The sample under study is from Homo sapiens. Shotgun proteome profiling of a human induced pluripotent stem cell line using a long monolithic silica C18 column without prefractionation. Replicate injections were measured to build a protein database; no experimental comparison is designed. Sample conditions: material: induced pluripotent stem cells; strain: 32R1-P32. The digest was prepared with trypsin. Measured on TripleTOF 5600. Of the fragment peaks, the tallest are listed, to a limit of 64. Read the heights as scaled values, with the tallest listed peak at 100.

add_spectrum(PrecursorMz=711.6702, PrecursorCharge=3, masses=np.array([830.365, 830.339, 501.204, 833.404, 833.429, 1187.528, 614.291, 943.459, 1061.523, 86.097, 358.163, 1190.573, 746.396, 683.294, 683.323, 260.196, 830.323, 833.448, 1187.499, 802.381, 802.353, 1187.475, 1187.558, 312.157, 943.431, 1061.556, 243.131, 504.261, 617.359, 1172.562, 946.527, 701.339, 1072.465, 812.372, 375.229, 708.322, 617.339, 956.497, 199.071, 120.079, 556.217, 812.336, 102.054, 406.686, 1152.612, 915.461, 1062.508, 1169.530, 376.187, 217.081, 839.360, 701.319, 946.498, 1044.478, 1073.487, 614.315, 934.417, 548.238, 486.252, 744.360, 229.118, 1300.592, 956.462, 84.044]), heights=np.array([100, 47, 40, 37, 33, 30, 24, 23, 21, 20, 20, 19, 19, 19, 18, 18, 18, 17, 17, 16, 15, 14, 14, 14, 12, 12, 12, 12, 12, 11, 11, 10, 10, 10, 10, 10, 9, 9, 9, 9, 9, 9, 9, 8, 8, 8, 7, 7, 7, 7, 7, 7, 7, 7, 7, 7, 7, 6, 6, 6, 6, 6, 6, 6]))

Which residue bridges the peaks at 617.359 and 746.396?
The difference is 129.037, which corresponds to glutamate (E), residue mass 129.043.

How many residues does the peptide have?
The peptide is 18 residues long.

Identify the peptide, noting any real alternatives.
RNDDISELEDLSELEDLK [0.99]

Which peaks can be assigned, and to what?
84.044 [immonium E-H2O] | 86.097 [immonium L/I] | 102.054 [immonium E] | 199.071 [int(SE-H2O)] | 217.081 [int(SE)] | 229.118 [int(DI)] | 260.196 [y2+] | 358.163 [int(LED)] | 375.229 [y3+] | 406.686 [b7-H2O++] | 486.252 [y4-H2O+] | 501.204 [b4+] | 504.261 [y4+] | 614.291 [b5+] | 617.359 [y5+] | 683.323 [b6-H2O+] | 701.319 [b6+] | 746.396 [y6+] | 830.365 [b7+] | 833.429 [y7+] | 943.459 [b8+] | 946.498 [y8+] | 1061.523 [y9+] | 1169.530 [b10-H2O+] | 1172.562 [y10-H2O+] | 1187.528 [b10+] | 1190.573 [y10+] | 1300.592 [b11+]

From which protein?
SWI/SNF-related matrix-associated actin-dependent regulator of chromatin subfamily A containing DEAD/H box 1 (SMARCAD1, Q9H4L7), residues 141 to 158.

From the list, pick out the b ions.
b4, b5, b6, b7, b8, b10 and b11.